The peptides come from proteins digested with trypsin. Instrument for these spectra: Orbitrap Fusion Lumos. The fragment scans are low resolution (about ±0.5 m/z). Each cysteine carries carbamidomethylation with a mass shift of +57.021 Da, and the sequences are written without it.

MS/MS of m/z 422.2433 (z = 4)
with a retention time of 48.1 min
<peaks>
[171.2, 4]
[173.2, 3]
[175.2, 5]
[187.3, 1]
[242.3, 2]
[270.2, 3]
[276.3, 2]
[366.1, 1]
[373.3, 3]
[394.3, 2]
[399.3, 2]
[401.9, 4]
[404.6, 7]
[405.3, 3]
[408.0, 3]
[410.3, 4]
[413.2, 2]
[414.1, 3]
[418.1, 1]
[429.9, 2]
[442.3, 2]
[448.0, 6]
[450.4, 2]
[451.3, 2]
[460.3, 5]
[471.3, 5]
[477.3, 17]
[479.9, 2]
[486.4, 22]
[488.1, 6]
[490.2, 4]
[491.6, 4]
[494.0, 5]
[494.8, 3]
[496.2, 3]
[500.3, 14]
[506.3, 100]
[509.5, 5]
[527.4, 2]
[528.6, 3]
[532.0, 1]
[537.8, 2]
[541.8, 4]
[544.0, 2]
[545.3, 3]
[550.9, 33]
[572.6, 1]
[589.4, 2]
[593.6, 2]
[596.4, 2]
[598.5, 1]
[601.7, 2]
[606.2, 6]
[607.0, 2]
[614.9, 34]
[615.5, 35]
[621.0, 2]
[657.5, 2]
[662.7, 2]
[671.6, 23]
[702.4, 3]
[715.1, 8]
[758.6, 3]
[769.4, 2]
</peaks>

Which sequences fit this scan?
GLSSIKELRLESPTR
P(correct): 99%

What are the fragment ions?
175.2 is y1 +R, 276.3 is y2 +T, 373.3 is y3 +P, 460.3 is y4 +S, 589.4 is y5 +E, 702.4 is y6 +L, 429.9 is y7(2+) +R, 486.4 is y8(2+) +L, 550.9 is y9(2+) +E, 614.9 is y10(2+) +K, 671.6 is y11(2+) +I, 758.6 is y13(2+) +SS, 506.3 is y13(3+), 171.2 is b2 +GL, 477.3 is y12(3+) or y8-18(2+), 500.3 is y13-18(3+) or y13-17(3+)

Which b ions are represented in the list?
b2.

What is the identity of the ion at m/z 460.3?
You are looking at y4 at m/z 460.3, which corresponds to the last 4 residues (SPTR), charge 1+.

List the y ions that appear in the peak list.
y1, y2, y3, y4, y5, y6, y7, y8, y9, y10, y11 and y13.